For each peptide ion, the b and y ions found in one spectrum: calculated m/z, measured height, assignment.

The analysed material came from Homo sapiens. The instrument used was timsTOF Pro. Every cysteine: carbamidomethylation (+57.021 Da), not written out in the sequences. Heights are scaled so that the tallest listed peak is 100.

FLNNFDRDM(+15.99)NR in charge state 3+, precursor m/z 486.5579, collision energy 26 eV
354.166	25	y5^2
375.203	23	b3
411.680	20	y6^2
436.197	8	y3
454.225	14	b7^2
485.214	26	y7^2
489.246	14	b4
511.738	8	b8^2
542.235	17	y8^2
551.224	7	y4
599.257	100	y9^2
655.799	21	y10^2

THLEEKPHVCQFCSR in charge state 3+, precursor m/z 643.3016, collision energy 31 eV
239.114	52	b2
352.198	14	b3
481.241	4	b4
486.749	27	b8^2
536.283	17	b9^2
547.237	14	y8^2
569.250	16	y4
595.763	25	y9^2
610.283	100	b5
659.811	17	y10^2
697.309	8	y5
724.332	28	y11^2
738.378	12	b6
788.853	18	y12^2
845.395	23	y13^2
857.339	26	y6
877.393	14	b14^2
956.408	11	y7
972.490	16	b8
1071.558	7	b9
1093.467	18	y8
1190.519	14	y9
1318.614	8	y10

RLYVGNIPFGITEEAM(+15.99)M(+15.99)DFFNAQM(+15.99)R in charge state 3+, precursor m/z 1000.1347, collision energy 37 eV
270.192	26	b2
322.154	33	y2
433.256	15	b3
450.213	56	y3
521.250	48	y4
532.324	29	b4
559.311	28	b10^2
589.346	11	b5
596.250	35	y9^2
615.853	49	b11^2
635.293	67	y5
666.377	23	b12^2
669.767	27	y10^2
703.389	24	b6
705.286	26	y11^2
730.898	22	b13^2
769.807	28	y12^2
782.361	40	y6
795.420	35	b14^2
816.473	60	b7
830.938	27	b15^2
834.329	16	y13^2
884.852	21	y14^2
904.456	25	b16^2
913.525	22	b8
929.430	32	y7
977.974	20	b17^2
1035.487	28	b18^2
1044.457	14	y8
1060.594	17	b9
1091.966	100	y18^2
1109.021	25	b19^2
1117.615	5	b10
1182.556	39	b20^2
1191.492	16	y9
1230.699	35	b11
1239.577	27	b21^2
1275.096	5	b22^2
1331.747	16	b12
1338.528	11	y10
1339.125	19	b23^2
1409.565	25	y11

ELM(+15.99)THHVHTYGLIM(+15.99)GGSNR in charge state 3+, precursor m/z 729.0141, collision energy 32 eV
390.169	33	b3
433.215	42	y4
551.759	77	b9^2
637.272	17	y6
661.320	100	y12^2
750.356	69	y7
765.335	42	b6
847.913	31	y15^2
848.403	30	b14^2
863.440	18	y8
876.913	68	b15^2
920.462	12	y9
971.954	66	y17^2

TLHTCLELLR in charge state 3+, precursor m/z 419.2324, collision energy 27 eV
215.139	37	b2
288.203	42	y2
352.198	99	b3
401.287	88	y3
453.246	23	b4
521.279	37	y8^2
530.330	100	y4
613.276	36	b5
643.414	20	y5
726.360	38	b6
803.444	20	y6
904.492	18	y7
1041.551	10	y8

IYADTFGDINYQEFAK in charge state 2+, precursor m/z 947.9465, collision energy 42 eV
218.150	15	y2
277.155	100	b2
348.192	61	b3
365.218	40	y3
463.219	49	b4
494.261	51	y4
564.266	80	b5
622.320	43	y5
711.335	41	b6
768.356	26	b7
785.383	29	y6
883.383	20	b8
899.426	88	y7
996.467	16	b9
1012.510	37	y8
1110.510	15	b10
1127.537	14	y9
1184.558	50	y10
1273.573	10	b11
1331.627	32	y11
1401.632	5	b12
1432.674	21	y12
1530.675	10	b13
1547.701	15	y13
1618.738	3	y14
1677.743	5	b14

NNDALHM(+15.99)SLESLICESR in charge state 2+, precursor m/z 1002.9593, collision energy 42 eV
551.224	100	y4
664.308	94	y5
665.300	83	b6
812.336	50	b7
993.467	62	y8

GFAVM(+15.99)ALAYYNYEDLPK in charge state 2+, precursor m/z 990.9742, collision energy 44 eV
276.134	100	b3
522.238	43	b5
593.275	26	b6
601.319	7	y5
706.359	39	b7
764.383	29	y6
777.396	28	b8
878.425	8	y7
940.460	35	b9
1041.489	7	y8
1103.523	57	b10
1204.552	22	y9
1275.589	62	y10
1388.673	7	y11
1459.710	18	y12

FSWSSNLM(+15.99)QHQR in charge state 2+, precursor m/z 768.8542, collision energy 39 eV
303.178	100	y2
421.187	84	b3
440.236	35	y3
508.219	70	b4
568.295	65	y4
715.330	79	y5
828.414	69	y6
942.457	96	y7
1029.489	79	y8
1116.521	69	y9

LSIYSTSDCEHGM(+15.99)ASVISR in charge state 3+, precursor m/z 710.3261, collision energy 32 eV
314.207	55	b3
474.303	100	y4
477.271	47	b4
487.248	60	y9^2
561.336	54	y5
631.784	92	y11^2
632.373	41	y6
732.814	78	y13^2
783.338	89	y14^2
826.854	100	y15^2
836.429	74	y8
908.385	67	y16^2
964.927	61	y17^2
973.488	42	y9
1008.443	12	y18^2
1262.562	36	y11

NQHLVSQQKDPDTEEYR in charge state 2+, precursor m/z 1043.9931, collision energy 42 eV
380.168	100	b3
493.252	60	b4
592.320	64	b5
807.411	10	b7
909.395	36	y7
1024.422	27	y8
1063.564	34	b9
1178.591	22	b10

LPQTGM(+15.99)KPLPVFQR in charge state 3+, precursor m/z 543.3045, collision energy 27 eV
303.178	49	y2
323.687	41	y5^2
339.203	38	b3
386.705	51	b7^2
428.756	24	y7^2
435.231	38	b8^2
450.246	50	y3
492.803	26	y8^2
497.272	23	b5
549.314	27	y4
594.832	24	y10^2
644.307	28	b6
645.355	40	y11^2
646.367	100	y5
709.385	12	y12^2
727.397	25	b13^2
757.911	38	y13^2
759.451	28	y6
772.402	37	b7
856.504	45	y7
869.455	20	b8
982.539	11	b9
984.599	24	y8

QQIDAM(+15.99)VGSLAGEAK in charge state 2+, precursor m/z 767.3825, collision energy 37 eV
218.150	53	y2
257.124	27	b2
404.214	28	y4
475.251	71	y5
588.335	29	y6
675.367	44	y7
703.308	31	b6
732.389	100	y8
802.376	41	b7
831.457	65	y9
859.398	39	b8
978.492	57	y10
1049.530	24	y11
1130.551	10	b11
1164.557	59	y12
1277.641	47	y13

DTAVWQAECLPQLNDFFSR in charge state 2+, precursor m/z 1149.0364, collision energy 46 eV
262.151	62	y2
288.119	76	b3
387.187	100	b4
409.219	76	y3
556.288	68	y4
573.267	69	b5
671.315	44	y5
701.325	62	b6
772.362	74	b7
785.358	46	y6
898.442	60	y7
901.405	45	b8
1026.500	24	y8
1061.436	34	b9
1123.553	75	y9
1174.520	62	b10
1236.637	21	y10
1396.668	42	y11
1399.631	42	b12
1512.715	28	b13
1525.710	44	y12
1596.748	10	y13